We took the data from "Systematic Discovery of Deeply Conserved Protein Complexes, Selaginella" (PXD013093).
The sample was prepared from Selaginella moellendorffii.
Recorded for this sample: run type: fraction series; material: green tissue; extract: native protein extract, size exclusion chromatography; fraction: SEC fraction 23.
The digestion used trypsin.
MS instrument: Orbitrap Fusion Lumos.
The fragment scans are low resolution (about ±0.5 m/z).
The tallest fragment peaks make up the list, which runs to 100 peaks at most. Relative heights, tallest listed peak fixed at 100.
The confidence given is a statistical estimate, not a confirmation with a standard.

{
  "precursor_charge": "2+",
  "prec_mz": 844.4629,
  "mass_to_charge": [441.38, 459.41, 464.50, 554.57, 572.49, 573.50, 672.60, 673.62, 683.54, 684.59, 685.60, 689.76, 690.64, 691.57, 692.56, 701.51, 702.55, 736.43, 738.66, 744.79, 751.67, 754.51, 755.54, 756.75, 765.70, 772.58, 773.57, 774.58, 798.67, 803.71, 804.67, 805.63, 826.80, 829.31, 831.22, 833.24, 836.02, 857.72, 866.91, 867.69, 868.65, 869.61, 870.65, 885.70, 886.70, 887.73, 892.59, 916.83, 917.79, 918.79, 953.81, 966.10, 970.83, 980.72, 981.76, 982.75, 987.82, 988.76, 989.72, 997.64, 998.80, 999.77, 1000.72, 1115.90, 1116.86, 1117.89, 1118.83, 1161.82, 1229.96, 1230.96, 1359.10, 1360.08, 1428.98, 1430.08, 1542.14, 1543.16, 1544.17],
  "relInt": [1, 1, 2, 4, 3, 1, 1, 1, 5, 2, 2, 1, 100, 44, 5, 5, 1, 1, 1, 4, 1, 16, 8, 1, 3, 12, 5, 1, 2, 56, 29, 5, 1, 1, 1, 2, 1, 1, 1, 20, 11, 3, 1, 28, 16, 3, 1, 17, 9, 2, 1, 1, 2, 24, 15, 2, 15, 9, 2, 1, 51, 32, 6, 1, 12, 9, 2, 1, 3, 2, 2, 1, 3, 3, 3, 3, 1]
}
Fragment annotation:
| m/z | ion |
|---|---|
| 464.50 | y4 |
| 554.57 | b5-H2O |
| 572.49 | b5 |
| 573.50 | b5 M+1 |
| 683.54 | b6-H2O |
| 684.59 | b6-H2O M+1 |
| 690.64 | y6 |
| 691.57 | y6 M+1 |
| 701.51 | b6 |
| 702.55 | b6 M+1 |
| 744.79 | y13(2+) |
| 754.51 | b7-H2O |
| 755.54 | b7-H2O M+1 |
| 772.58 | b7 |
| 773.57 | b7 M+1 |
| 803.71 | y7 |
| 804.67 | y7 M+1 |
| 867.69 | b8-H2O |
| 868.65 | b8-H2O M+1 |
| 885.70 | b8 |
| 886.70 | b8 M+1 |
| 916.83 | y8 |
| 917.79 | y8 M+1 |
| 980.72 | b9-H2O |
| 981.76 | b9-H2O M+1 |
| 987.82 | y9 |
| 988.76 | y9 M+1 |
| 998.80 | b9 |
| 999.77 | b9 M+1 |
| 1116.86 | y10 |
| 1117.89 | y10 M+1 |
| 1229.96 | y11 |
| 1230.96 | y11 M+1 |
| 1428.98 | b13 |
| 1430.08 | b13 M+1 |
| 1542.14 | b14 |
Match: SIEELEALLPEGFLK
Match confidence: very strong, 99%
Close rivals: none
Modified residues: none | Molecular formula: C78H126N16O25 | Theoretical neutral mass: 1686.9080 Da | Precursor mass error: +1.9 ppm | Explained intensity: 88% | Bonds covered: 10 of 14 | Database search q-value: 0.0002 | Protein match: UDP-glycosyltransferases domain-containing protein (SELMODRAFT_12427, D8SW67) | Residues: 198-212 | Neutral mass: 1686.911 Da